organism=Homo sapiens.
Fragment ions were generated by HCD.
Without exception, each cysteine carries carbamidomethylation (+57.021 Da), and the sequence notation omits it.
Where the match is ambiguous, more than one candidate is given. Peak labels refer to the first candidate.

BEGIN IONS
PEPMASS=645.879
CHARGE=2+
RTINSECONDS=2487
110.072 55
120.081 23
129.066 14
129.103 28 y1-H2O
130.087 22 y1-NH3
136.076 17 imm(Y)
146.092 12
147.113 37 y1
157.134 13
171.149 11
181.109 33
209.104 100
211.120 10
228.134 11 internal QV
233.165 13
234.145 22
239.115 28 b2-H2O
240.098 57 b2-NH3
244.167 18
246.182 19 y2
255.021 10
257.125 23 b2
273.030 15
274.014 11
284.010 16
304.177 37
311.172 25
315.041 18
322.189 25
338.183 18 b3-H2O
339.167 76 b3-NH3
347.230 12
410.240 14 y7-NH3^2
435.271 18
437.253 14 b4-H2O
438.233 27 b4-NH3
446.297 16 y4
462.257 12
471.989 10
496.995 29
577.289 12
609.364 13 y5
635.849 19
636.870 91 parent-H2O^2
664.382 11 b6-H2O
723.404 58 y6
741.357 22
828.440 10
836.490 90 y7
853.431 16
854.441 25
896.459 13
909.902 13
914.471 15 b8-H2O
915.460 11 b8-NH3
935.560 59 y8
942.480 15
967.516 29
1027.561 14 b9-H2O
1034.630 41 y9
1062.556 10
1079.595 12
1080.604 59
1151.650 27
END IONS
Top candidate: QQVVINYSIVK (near certain)
Modifications: none | Elemental formula: C59H99N15O17 | Bond coverage: 8 of 10 | Source protein: Ena/VASP-like protein (EVL, Q9UI08) | Measured neutral mass: 1289.743 Da | Order not fixed by the main ion series: S8-I9